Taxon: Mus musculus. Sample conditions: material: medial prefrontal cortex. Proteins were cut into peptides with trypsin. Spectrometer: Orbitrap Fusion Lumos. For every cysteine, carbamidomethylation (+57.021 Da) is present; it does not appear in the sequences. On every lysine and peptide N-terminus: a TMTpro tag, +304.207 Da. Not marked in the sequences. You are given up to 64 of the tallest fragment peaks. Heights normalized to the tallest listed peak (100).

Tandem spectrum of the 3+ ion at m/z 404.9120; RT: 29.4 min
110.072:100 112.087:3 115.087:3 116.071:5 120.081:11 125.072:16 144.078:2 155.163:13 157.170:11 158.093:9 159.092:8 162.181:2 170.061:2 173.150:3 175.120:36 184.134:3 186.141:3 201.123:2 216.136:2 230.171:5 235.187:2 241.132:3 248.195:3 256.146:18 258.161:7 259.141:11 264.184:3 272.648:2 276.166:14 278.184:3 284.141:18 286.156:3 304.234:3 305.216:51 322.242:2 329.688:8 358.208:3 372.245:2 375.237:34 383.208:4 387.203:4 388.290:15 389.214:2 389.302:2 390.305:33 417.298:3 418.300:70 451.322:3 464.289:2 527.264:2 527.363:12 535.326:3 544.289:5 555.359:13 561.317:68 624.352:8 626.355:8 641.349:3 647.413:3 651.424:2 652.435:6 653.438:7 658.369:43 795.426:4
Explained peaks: 110.072 (imm. H), 112.087 (imm. R-17), 158.093 (y_1-17), 159.092 (imm. W), 175.120 (y_1), 201.123 (VT internal), 256.146 (PW-28 internal), 258.161 (WV-28 internal), 259.141 (y_2-17), 272.648 (y_4-17^2+), 276.166 (y_2), 278.184 (b_2^2+), 284.141 (PW internal), 286.156 (WV internal), 305.216 (tag ion), 329.688 (y_5^2+), 358.208 (y_3-17), 375.237 (y_3), 383.208 (PWV internal), 387.203 (WVT internal), 389.214 (y_6-18^2+), 390.305 (a_1), 418.300 (b_1), 527.363 (a_2), 544.289 (y_4-17), 555.359 (b_2), 561.317 (y_4), 641.349 (y_5-17), 658.369 (y_5), 795.426 (y_6)
Likeliest peptide: LHPWVTR
P(correct): 0.99
Matched intensity: 79%; Bond coverage: 6 of 6; Order not shown by the fragments: none